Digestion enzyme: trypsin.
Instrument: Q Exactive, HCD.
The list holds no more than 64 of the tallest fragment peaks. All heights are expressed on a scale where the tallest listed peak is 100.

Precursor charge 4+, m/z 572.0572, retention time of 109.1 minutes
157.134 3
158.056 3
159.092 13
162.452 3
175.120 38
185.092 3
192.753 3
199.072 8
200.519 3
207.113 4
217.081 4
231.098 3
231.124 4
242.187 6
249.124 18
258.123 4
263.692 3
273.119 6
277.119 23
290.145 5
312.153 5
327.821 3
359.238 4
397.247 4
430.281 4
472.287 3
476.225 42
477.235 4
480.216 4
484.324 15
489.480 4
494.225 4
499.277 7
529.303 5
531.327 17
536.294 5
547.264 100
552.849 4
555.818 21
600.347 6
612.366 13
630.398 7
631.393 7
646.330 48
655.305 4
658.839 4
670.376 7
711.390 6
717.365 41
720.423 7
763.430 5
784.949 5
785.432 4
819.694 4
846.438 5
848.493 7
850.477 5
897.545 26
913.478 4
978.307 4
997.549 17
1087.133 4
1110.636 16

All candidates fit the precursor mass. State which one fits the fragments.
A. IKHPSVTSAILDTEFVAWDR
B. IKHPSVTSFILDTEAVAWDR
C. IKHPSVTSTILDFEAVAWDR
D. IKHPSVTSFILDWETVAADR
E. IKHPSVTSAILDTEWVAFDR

Answer: B

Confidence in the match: firm
Ion assignments: [(159.092, "Imm-W"), (175.120, "y1"), (185.092, "internal-PS"), (199.072, "internal-DT-H2O"), (217.081, "internal-DT"), (231.098, "internal-TE"), (242.187, "b2"), (258.123, "internal-AW"), (273.119, "y2-NH3"), (290.145, "y2"), (476.225, "y3"), (499.277, "b9(2+)"), (547.264, "y4"), (555.818, "b10(2+)"), (612.366, "b11(2+)"), (646.330, "y5"), (711.390, "b13-H2O(2+)"), (717.365, "y6"), (850.477, "b8"), (997.549, "b9"), (1110.636, "b10")]